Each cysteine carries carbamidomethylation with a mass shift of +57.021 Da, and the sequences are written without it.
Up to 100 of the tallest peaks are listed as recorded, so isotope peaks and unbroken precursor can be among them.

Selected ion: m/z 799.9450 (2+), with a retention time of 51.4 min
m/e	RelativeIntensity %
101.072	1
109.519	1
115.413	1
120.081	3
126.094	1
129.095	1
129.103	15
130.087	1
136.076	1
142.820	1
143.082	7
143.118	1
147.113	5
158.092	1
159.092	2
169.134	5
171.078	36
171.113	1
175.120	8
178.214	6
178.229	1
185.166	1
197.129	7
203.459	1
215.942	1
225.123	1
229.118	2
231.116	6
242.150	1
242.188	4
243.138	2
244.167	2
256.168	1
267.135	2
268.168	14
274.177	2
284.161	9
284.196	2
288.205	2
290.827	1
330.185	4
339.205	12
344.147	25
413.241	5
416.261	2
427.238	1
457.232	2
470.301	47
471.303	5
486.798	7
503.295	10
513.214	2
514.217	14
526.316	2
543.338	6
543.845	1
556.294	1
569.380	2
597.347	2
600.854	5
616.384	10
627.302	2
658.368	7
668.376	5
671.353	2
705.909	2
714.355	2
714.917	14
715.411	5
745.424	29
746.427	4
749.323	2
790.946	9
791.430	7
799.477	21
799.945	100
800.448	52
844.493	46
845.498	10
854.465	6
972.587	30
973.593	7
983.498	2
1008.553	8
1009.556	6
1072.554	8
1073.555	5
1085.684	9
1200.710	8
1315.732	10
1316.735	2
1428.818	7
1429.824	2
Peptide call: (ac)-QLDDLKVELSQLR
P(correct): 0.90
Modifications: acetylation on the N-terminus | Elemental formula: C69H119N19O24 | Monoisotopic mass: 1597.8675 Da | Mass error: +4.9 ppm | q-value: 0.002 | Measured neutral mass: 1597.875 Da | Residues the ladder does not order: none
Assignments:
| m/z | ion |
|---|---|
| 175.12 | y1+ |
| 288.21 | y2+ |
| 416.26 | y3+ |
| 503.30 | y4+ |
| 616.38 | y5+ |
| 745.42 | y6+ |
| 844.49 | y7+ |
| 972.59 | y8+ |
| 486.80 | y8++ |
| 1085.68 | y9+ |
| 543.34 | y9++ |
| 1200.71 | y10+ |
| 600.85 | y10++ |
| 1315.73 | y11+ |
| 658.37 | y11++ |
| 1428.82 | y12+ |
| 714.92 | y12++ |
| 171.08 | b1+ |
| 284.16 | b2+ |
| 514.22 | b4+ |
| 627.30 | b5+ |
| 854.47 | b7+ |
| 983.50 | b8+ |
| 158.09 | y1-NH3+ |
| 705.91 | y12-H2O++ |
| 267.14 | b2-NH3+ |
| 143.08 | a1+ |
| 256.17 | a2+ |
| 790.95 | parent-H2O++ |
| 791.43 | parent-NH3++ |
| 799.95 | parent++ |
| 225.12 | int(EL-H2O) |
| 229.12 | int(LD) |
| 242.15 | int(QL) |
| 242.19 | int(LK) |
| 243.14 | int(EL) |
| 344.15 | int(LDD) |
| 457.23 | int(LDDL) |
| 470.30 | int(LKVE) |
| 101.07 | immonium Q |
| 471.30 | int(LKVE) isotope |
| 543.85 | y9++ isotope |
| 715.41 | y12++ isotope |
| 746.43 | y6+ isotope |
| 800.45 | parent++ isotope |
| 845.50 | y7+ isotope |
| 973.59 | y8+ isotope |
| 1316.74 | y11+ isotope |
| 1429.82 | y12+ isotope |

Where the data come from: Sample details: run type: standard; material: synthetic tryptic peptide pool. MS instrument: Orbitrap Fusion ETD | fragmentation: HCD. Material: synthetic peptides.